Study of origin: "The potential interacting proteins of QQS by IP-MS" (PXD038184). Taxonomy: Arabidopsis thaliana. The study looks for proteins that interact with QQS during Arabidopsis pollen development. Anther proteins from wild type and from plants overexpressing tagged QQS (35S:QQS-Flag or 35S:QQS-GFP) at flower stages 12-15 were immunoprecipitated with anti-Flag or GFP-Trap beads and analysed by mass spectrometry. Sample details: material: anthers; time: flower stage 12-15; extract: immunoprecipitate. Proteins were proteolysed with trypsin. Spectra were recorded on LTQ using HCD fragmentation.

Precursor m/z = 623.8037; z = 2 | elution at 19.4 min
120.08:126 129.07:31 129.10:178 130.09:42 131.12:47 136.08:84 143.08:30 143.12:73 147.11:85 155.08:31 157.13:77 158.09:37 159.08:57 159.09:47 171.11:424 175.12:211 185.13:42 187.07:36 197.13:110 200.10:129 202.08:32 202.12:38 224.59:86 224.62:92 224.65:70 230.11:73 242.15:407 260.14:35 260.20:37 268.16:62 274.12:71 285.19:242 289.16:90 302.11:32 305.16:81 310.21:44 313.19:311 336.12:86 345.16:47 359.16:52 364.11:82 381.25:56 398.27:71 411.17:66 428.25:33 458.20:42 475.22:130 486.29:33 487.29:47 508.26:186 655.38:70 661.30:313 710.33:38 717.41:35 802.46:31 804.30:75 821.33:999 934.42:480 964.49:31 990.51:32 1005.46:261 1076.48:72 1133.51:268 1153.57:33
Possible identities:
- LGAAIC[+57.0215]WE[+57.0215]NR | 0.45
- IGAAIC[+57.0215]WE[+57.0215]NR | 0.45
Annotation (best match):
- 821.33: y5
- 934.42: y6
- 171.11: b2
- 242.15: b3
- 661.30: y4
- 313.19: b4
- 1133.51: y9
- 1005.46: y7
- 285.19: a4
- 175.12: y1
- 475.22: y3
- 200.10: int(GAA)
- 289.16: y2
- 157.13: int(AI-CO)
- 804.30: y5-NH3
- 143.12: a2
- 1076.48: y8
- 274.12: int(IC[+57.0215])
- 411.17: y5 2+
- 159.09: Imm-W
- 345.16: int(AIC[+57.0215])
- 458.20: y3-NH3
- 185.13: int(AI)
- 158.09: y1-NH3
- 129.07: int(GA)
- 143.08: int(AA)